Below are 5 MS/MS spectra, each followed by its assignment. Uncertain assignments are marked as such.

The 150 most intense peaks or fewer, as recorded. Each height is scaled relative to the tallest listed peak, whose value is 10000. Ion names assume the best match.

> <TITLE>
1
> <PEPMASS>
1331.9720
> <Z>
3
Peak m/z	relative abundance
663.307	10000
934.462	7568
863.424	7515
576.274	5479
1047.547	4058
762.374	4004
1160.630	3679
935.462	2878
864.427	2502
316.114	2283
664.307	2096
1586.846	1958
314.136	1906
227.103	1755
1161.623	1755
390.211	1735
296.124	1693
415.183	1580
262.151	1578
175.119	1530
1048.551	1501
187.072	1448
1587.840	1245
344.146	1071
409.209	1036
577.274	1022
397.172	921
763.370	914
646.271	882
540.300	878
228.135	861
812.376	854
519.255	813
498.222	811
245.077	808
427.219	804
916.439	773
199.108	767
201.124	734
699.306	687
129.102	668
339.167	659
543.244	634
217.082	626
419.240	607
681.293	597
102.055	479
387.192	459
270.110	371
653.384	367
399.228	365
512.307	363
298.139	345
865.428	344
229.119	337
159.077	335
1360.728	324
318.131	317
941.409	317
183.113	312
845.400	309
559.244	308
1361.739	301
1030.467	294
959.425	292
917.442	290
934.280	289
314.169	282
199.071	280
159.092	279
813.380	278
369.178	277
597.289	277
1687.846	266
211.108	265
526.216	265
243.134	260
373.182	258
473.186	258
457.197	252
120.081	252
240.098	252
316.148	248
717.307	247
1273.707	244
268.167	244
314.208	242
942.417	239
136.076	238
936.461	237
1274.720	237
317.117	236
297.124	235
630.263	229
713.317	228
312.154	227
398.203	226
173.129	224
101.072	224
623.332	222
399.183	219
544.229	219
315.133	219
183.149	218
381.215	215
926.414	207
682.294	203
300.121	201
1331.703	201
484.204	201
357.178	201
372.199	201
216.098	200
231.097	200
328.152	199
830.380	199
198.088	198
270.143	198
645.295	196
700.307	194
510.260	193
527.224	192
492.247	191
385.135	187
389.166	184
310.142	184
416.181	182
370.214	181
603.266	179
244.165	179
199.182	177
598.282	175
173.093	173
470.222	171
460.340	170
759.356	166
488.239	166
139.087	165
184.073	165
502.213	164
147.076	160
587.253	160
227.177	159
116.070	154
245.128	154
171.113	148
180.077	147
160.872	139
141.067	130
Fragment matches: 175.119 [y1], 262.151 [y2], 390.211 [y3], 519.255 [y4], 576.274 [y5], 663.307 [y6], 762.374 [y7], 863.424 [y8], 934.462 [y9], 1047.547 [y10], 1160.630 [y11], 1273.707 [y12], 1360.728 [y13], 1586.846 [y15], 187.072 [b2], 316.114 [b3], 415.183 [b4], 543.244 [b5], 717.307 [b7], 830.380 [b8], 959.425 [b9], 1030.467 [b10], 245.128 [y2-NH3], 372.199 [y3-H2O], 373.182 [y3-NH3], 559.244 [y5-NH3], 645.295 [y6-H2O], 646.271 [y6-NH3], 916.439 [y9-H2O], 397.172 [b4-H2O], 526.216 [b5-NH3], 812.376 [b8-H2O], 159.077 [a2], 171.113 [int TP-CO], 173.093 [int AT], 173.129 [int SI-CO], 183.113 [int SI-H2O], 198.088 [int QS-H2O], 199.071 [int SE-H2O], 199.108 [int TP], 199.182 [int IL-CO], 201.124 [int SI], 211.108 [int EV-H2O], 216.098 [int QS], 217.082 [int SE], 227.103 [int PE], 227.177 [int IL], 228.135 [int VQ], 229.119 [int EV], 231.097 [int ET], 243.134 [int IE], 245.077 [int DE], 296.124 [int PES-H2O], 300.121 [int SET-H2O], 310.142 [int ETP-H2O], 314.136 [int PES], 314.169 [int IEA], 314.208 [int SIL], 315.133 [int GEQ], 318.131 [int SET], 328.152 [int ETP], 339.167 [int EVQ-H2O], 344.146 [int DEV], 357.178 [int EVQ], 389.166 [int ASET], 427.219 [int PESI], 457.197 [int ETPE], 473.186 [int DDLE], 540.300 [int PESIL], 653.384 [int PESILL], 101.072 [imm(Q)], 102.055 [imm(E)], 297.124 [int PES-H2O M+1], 317.117 [b3 M+1], 527.224 [b5-NH3 M+1], 577.274 [y5 M+1], 664.307 [y6 M+1], 813.380 [b8-H2O M+1], 864.427 [y8 M+1], 865.428 [y8 M+2], 917.442 [y9-H2O M+1], 935.462 [y9 M+1], 936.461 [y9 M+2], 1048.551 [y10 M+1], 1274.720 [y12 M+1], 1361.739 [y13 M+1], 1587.840 [y15 M+1]
Proposed sequence: ADEVQSSIEATTSNIDDLEASETPESILLATVSGEQSR selected as M+1
Confidence in the match: 90%
Next best: ADEVQSSIEATTSN[Deamidated]IDDLEASETPESILLATVSGEQSR (10%)
Explained intensity: 83%
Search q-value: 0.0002

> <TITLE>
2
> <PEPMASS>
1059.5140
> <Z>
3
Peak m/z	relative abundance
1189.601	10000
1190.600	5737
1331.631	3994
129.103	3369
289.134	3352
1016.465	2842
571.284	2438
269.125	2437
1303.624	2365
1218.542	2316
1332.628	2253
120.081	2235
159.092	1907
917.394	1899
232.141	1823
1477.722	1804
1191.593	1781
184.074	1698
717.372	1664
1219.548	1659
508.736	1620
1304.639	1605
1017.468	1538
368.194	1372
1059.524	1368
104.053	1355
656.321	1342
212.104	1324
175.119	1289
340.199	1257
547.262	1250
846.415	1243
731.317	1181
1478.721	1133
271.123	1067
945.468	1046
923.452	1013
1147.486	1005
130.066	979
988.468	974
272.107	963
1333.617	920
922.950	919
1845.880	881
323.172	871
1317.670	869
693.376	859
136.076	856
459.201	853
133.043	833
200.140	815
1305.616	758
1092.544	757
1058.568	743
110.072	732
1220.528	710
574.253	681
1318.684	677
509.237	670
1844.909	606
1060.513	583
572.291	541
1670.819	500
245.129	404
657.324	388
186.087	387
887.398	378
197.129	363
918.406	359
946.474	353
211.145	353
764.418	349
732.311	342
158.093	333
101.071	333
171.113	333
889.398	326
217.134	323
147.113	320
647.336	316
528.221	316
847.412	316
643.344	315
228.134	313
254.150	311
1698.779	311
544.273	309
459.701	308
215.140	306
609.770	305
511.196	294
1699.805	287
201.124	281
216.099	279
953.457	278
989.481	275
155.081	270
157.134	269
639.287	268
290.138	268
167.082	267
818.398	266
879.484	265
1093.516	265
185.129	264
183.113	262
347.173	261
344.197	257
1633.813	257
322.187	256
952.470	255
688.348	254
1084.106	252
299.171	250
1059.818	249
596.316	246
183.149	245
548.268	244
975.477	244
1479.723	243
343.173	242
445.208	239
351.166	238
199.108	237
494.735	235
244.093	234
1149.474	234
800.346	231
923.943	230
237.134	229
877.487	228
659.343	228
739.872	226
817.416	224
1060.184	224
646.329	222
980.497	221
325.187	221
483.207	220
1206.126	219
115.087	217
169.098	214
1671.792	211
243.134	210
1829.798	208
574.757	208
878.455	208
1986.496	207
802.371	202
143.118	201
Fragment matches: 175.119 [y1], 232.141 [y2], 547.262 [y4], 646.329 [y5], 717.372 [y6], 846.415 [y7], 945.468 [y8], 1092.544 [y9], 1189.601 [y10], 659.343 [y11++], 1477.722 [y12], 1633.813 [y14], 817.416 [y14++], 1844.909 [y16], 922.950 [y16++], 343.173 [b3], 571.284 [b5], 731.317 [b6], 917.394 [b7], 459.201 [b7++], 1016.465 [b8], 508.736 [b8++], 1147.486 [b9], 574.253 [b9++], 1218.542 [b10], 609.770 [b10++], 1331.631 [b11], 158.093 [y1-NH3], 889.398 [a7], 988.468 [a8], 1303.624 [a11], 143.118 [int AV-CO], 157.134 [int AL-CO], 171.113 [int AV], 183.149 [int LP-CO], 185.129 [int AL], 211.145 [int LP], 212.104 [int PN], 215.140 [int EI-CO], 217.134 [int PF-CO], 243.134 [int EI], 245.129 [int PF], 269.125 [int PNG], 289.134 [int C[Carbamidomethyl]K], 325.187 [int LPN], 344.197 [int PFV], 368.194 [int PNGV], 528.221 [int PNGVC[Carbamidomethyl]], 544.273 [int PFVEA], 643.344 [int PFVEAV], 656.321 [int PNGVC[Carbamidomethyl]K], 104.053 [imm(M)], 120.081 [imm(F)], 133.043 [imm(C(cam))], 159.092 [imm(W)], 290.138 [int C[Carbamidomethyl]K M+1], 459.701 [b7++ M+1], 509.237 [b8++ M+1], 548.268 [y4 M+1], 572.291 [b5 M+1], 574.757 [b9++ M+1], 647.336 [y5 M+1], 657.324 [int PNGVC[Carbamidomethyl]K M+1], 847.412 [y7 M+1], 923.452 [y16++ M+1], 946.474 [y8 M+1], 1017.468 [b8 M+1], 1190.600 [y10 M+1], 1191.593 [y10 M+2], 1219.548 [b10 M+1], 1332.628 [b11 M+1], 1478.721 [y12 M+1], 1479.723 [y12 M+2]
Proposed sequence: RGEIDC[Carbamidomethyl]WVMALPNGVC[Carbamidomethyl]KPFVEAVWEGR selected as M+1
Confidence in the match: 70%
Next best: RGEIDC[Carbamidomethyl]WVMALPN[Deamidated]GVC[Carbamidomethyl]KPFVEAVWEGR (25%)

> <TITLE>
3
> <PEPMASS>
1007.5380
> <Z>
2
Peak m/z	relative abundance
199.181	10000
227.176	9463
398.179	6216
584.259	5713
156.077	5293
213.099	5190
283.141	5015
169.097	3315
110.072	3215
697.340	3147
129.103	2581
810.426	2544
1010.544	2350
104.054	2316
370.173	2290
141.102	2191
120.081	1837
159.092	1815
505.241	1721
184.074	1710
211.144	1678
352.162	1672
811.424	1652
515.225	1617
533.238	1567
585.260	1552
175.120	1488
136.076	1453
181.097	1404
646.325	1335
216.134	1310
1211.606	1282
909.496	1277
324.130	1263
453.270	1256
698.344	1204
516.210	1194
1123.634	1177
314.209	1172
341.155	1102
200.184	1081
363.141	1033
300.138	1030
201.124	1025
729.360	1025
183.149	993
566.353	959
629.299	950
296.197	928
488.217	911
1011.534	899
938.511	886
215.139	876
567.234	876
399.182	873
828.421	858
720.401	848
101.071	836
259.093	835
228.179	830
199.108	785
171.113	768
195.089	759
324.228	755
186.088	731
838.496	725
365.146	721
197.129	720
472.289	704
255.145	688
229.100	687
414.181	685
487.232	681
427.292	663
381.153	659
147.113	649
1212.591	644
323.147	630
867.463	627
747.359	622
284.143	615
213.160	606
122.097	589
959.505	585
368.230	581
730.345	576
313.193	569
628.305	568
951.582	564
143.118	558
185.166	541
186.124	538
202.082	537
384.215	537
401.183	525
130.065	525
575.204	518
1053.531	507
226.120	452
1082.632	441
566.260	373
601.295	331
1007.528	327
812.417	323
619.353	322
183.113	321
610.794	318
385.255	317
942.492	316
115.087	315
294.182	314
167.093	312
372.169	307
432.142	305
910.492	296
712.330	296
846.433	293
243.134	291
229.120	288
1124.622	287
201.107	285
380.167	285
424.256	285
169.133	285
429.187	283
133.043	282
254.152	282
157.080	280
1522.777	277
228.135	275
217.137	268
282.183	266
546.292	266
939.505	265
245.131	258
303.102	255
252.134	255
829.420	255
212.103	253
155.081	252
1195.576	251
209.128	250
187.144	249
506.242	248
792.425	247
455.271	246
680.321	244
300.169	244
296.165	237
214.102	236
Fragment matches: 156.077 [y1], 213.099 [y2], 341.155 [y3], 398.179 [y4], 584.259 [y5], 697.340 [y6], 810.426 [y7], 909.496 [y8], 1010.544 [y9], 1123.634 [y10], 227.176 [b2], 455.271 [b4], 195.089 [y2-H2O], 323.147 [y3-H2O], 324.130 [y3-NH3], 380.167 [y4-H2O], 381.153 [y4-NH3], 567.234 [y5-NH3], 680.321 [y6-NH3], 199.181 [a2], 141.102 [int PA-CO], 169.097 [int PA], 183.113 [int TV-H2O], 184.074 [int NS-H2O], 185.166 [int VL-CO], 186.088 [int AN], 187.144 [int IT-CO], 197.129 [int IT-H2O], 201.107 [int MP-CO], 201.124 [int TV], 202.082 [int NS], 213.160 [int VL], 215.139 [int IT], 217.137 [int IM-CO], 229.100 [int MP], 245.131 [int IM], 283.141 [int PAN], 296.197 [int ITV-H2O], 300.138 [int MPA], 300.169 [int LW], 314.209 [int ITV], 365.146 [int NSY], 370.173 [int PANS], 372.169 [int WGQ], 414.181 [int MPAN], 427.292 [int ITVL], 429.187 [int WGQG], 533.238 [int PANSY], 646.325 [int PANSYI], 101.071 [imm(Q)], 104.054 [imm(M)], 110.072 [imm(H)], 136.076 [imm(Y)], 159.092 [imm(W)], 157.080 [y1 M+1], 200.184 [a2 M+1], 214.102 [y2 M+1], 228.179 [b2 M+1], 284.143 [int PAN M+1], 399.182 [y4 M+1], 585.260 [y5 M+1], 698.344 [y6 M+1], 811.424 [y7 M+1], 910.492 [y8 M+1]
Proposed sequence: IIMPANSYITVLLWGQGH selected as M+1
Confidence in the match: 95%
Explained intensity: 66%
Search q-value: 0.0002

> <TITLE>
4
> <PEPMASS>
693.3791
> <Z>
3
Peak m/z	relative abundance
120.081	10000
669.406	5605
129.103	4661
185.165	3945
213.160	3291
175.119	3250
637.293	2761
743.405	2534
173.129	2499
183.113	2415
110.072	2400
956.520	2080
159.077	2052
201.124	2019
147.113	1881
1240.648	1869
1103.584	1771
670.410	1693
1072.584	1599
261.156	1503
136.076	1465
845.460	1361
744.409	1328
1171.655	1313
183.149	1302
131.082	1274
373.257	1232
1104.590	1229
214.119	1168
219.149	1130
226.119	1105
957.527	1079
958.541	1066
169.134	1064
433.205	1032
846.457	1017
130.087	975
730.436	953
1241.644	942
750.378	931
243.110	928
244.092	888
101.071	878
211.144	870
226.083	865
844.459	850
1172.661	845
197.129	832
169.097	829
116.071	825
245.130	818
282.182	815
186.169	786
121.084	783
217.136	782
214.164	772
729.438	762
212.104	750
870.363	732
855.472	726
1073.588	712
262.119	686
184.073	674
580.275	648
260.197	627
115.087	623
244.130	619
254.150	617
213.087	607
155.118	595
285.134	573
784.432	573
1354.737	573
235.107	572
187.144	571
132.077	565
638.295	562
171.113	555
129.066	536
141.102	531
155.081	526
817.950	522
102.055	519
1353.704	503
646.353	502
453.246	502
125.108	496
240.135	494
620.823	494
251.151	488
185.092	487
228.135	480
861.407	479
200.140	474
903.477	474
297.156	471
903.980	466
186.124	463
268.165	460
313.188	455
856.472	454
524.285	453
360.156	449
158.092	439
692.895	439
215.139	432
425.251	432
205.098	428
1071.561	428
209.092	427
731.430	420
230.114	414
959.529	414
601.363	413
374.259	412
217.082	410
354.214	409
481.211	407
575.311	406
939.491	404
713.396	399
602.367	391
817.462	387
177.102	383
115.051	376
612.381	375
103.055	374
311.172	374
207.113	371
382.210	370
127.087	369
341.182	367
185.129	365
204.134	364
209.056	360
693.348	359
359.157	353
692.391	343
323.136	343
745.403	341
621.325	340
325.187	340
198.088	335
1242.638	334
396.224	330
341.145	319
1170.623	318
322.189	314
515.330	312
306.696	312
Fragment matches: 175.119 [y1], 515.330 [y5], 612.381 [y6], 306.696 [y6++], 669.406 [y7], 784.432 [y8], 855.472 [y9], 956.520 [y10], 1103.584 [y11], 1240.648 [y12], 620.823 [y12++], 1353.704 [y13], 817.950 [y16++], 903.477 [y19++], 201.124 [b2], 158.092 [y1-NH3], 939.491 [y10-NH3], 183.113 [b2-H2O], 254.150 [b3-H2O], 311.172 [b4-H2O], 173.129 [a2], 212.104 [int GGP], 228.135 [int GGI], 243.110 [int AGGG], 244.092 [int ADG], 268.165 [int GPL], 282.182 [int PLA], 322.189 [int ALH], 325.187 [int GGPL], 341.145 [int ADGP], 110.072 [imm(H)], 120.081 [imm(F)], 121.084 [imm(F) M+1], 621.325 [y12++ M+1], 670.410 [y7 M+1], 856.472 [y9 M+1], 903.980 [y19++ M+1], 957.527 [y10 M+1], 1104.590 [y11 M+1], 1241.644 [y12 M+1], 1242.638 [y12 M+2]
Proposed sequence: LSAGGGPLALHFTADGPGGIIR selected as M+1
Confidence in the match: 99%
Explained intensity: 38%
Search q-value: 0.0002

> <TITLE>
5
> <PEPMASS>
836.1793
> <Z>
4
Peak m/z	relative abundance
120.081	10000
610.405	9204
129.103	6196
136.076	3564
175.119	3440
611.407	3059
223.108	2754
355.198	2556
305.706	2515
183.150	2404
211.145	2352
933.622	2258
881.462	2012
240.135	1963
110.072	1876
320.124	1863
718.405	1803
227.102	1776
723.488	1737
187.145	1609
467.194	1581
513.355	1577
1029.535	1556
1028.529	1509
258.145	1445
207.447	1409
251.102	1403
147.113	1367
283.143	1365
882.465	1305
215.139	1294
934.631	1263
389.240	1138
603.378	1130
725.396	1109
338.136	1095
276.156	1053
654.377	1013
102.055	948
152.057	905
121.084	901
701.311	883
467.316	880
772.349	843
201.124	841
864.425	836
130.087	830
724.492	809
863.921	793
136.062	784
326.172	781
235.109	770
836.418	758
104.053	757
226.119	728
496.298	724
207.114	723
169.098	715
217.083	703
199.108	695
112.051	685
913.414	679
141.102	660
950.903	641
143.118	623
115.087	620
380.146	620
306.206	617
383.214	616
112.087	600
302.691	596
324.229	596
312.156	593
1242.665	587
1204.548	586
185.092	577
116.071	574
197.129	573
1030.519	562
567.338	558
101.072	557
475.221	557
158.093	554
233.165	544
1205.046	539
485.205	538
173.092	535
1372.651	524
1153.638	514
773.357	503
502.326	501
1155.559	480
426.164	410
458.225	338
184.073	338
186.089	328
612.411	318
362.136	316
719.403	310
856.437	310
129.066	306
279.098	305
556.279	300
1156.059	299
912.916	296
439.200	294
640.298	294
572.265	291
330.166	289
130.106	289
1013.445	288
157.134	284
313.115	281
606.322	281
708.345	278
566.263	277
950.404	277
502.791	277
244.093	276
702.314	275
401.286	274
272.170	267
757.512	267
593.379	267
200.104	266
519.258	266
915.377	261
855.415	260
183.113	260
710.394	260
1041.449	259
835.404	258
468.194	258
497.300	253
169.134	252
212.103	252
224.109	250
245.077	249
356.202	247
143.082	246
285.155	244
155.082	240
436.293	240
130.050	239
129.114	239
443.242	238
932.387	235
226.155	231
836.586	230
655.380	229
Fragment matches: 175.119 [y1], 513.355 [y4], 610.405 [y5], 305.706 [y5++], 723.488 [y6], 933.622 [y8], 467.316 [y8++], 251.102 [b2], 338.136 [b3], 485.205 [b4], 1204.548 [b22++], 158.093 [y1-NH3], 593.379 [y5-NH3], 320.124 [b3-H2O], 467.194 [b4-H2O], 566.263 [b5-H2O], 1155.559 [b22-H3PO4++], 223.108 [a2], 312.156 [int VDP], 324.229 [int PLL], 326.172 [int VPE], 355.198 [int PEK], 436.293 [int PPLK], 606.322 [int PEKPPG], 102.055 [imm(E)], 112.087 [imm(R-NH3)], 120.081 [imm(F)], 129.114 [imm(R)], 136.076 [imm(Y)], 121.084 [imm(F) M+1], 224.109 [a2 M+1], 306.206 [y5++ M+1], 356.202 [int PEK M+1], 468.194 [b4-H2O M+1], 611.407 [y5 M+1], 612.411 [y5 M+2], 724.492 [y6 M+1], 934.631 [y8 M+1], 1156.059 [b22-H3PO4++ M+1], 1205.046 [b22++ M+1]
Proposed sequence: SYSFVPEKPPGPPRGSVDS[Phospho]EVDPLLPPLKR selected as M+1
Confidence in the match: 50%
Next best: SYSFVPEKPPGPPRGS[Phospho]VDSEVDPLLPPLKR selected as M+1 (35%)

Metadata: Organism of origin: Neurospora crassa. The peptides come from proteins digested with trypsin. Data were collected on Q Exactive.